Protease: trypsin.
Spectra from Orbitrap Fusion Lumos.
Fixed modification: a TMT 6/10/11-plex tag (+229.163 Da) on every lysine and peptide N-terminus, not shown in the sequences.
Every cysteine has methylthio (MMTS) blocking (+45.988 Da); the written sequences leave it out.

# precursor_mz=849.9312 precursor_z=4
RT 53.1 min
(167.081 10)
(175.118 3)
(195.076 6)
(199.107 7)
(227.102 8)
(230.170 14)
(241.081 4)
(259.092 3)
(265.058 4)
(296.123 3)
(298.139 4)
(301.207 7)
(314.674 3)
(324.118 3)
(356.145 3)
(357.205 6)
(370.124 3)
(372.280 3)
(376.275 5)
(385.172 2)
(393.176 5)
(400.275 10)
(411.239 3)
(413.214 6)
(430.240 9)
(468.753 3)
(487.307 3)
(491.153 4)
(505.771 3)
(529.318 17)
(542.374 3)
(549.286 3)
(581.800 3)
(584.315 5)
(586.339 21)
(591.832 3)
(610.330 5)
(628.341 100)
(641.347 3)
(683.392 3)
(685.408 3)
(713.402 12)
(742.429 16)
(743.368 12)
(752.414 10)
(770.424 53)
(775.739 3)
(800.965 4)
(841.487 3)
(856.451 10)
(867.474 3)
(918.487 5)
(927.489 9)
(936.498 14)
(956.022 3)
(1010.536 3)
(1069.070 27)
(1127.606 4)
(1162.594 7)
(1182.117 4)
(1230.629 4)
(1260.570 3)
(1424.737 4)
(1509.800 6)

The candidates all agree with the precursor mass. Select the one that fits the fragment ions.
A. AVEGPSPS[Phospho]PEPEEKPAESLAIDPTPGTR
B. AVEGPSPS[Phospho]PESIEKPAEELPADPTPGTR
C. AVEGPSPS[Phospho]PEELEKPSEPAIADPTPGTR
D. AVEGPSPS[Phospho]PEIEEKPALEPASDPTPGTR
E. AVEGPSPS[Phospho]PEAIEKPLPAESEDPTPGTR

Answer A: AVEGPSPS[Phospho]PEPEEKPAESLAIDPTPGTR. Totals of matched b and y ions: 20 for A, 15 for B, 16 for C, 15 for D and 15 for E.

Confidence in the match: 98%
Fragment annotation: 175.118 -> y1, 199.107 -> int. PT, 227.102 -> int. PE, 230.170 -> tag ion, 241.081 -> int. EE-H2O, 259.092 -> int. EE, 265.058 -> int. PS[Phospho], 298.139 -> int. PAE, 301.207 -> b1, 314.674 -> y6^2, 356.145 -> int. EPE, 372.280 -> a2, 385.172 -> int. PAES, 400.275 -> b2, 413.214 -> y4-NH3, 430.240 -> y4, 487.307 -> int. EK, 491.153 -> int. PS[Phospho]PE, 529.318 -> b3, 586.339 -> b4, 610.330 -> y6-H2O, 628.341 -> y6, 683.392 -> b5, 713.402 -> int. PEEK, 742.429 -> a6, 743.368 -> y7, 752.414 -> b6-H2O, 770.424 -> b6, 856.451 -> y8, 867.474 -> b7, 927.489 -> y9, 936.498 -> b8-H3PO4, 956.022 -> y16^2, 1069.070 -> y18^2, 1127.606 -> y11, 1162.594 -> b10-H3PO4, 1182.117 -> y20^2, 1260.570 -> b10, 1424.737 -> y14